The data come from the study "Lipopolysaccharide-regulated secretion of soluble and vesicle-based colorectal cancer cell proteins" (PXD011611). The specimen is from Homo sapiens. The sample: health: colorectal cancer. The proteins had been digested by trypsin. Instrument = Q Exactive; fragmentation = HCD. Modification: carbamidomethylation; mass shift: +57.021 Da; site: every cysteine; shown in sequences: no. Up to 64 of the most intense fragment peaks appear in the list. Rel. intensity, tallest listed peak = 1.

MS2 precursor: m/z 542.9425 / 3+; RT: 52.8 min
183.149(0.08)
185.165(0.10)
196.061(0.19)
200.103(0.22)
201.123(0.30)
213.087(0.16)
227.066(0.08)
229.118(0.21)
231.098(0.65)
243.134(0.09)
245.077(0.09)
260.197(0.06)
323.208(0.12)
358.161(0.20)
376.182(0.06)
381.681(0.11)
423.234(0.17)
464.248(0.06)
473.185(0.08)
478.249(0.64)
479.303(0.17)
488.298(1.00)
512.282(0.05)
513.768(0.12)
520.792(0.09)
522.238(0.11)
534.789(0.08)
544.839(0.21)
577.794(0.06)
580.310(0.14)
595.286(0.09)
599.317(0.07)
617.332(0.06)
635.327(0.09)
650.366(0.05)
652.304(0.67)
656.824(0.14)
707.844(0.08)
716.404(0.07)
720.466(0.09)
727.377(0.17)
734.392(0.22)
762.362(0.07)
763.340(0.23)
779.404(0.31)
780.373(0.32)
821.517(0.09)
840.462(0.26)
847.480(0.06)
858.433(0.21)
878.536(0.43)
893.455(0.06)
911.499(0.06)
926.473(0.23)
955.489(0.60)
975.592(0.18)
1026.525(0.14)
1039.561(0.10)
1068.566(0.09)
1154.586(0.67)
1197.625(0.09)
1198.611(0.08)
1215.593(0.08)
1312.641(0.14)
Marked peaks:
mz,ion
231.10,y2 +DP
200.10,b3 +GAA
650.37,b7
779.40,b8 +E
926.47,b9 +F
1039.56,b10 +L
1154.59,b11 +D
577.79,b11^2
213.09,y2-H2O
1215.59,y10-H2O
1312.64,y11-H2O
656.82,y11-H2O^2
323.21,int PPK
358.16,int DIE
473.19,int DIED
580.31,int PPKQE
727.38,int PPKQEF
Assignment: GAAPPKQEFLDIEDP
Certainty: 90%
Modifications: none; Precursor error: +7.3 ppm; Share of listed intensity explained: 29%; Bonds covered: 7 of 14; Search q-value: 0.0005; From protein: Metalloproteinase inhibitor 2 (TIMP2, P16035); Protein's organism: Homo sapiens; Residues the ladder does not order: G1-A3, P4-Q7, I12-E13, D14-P15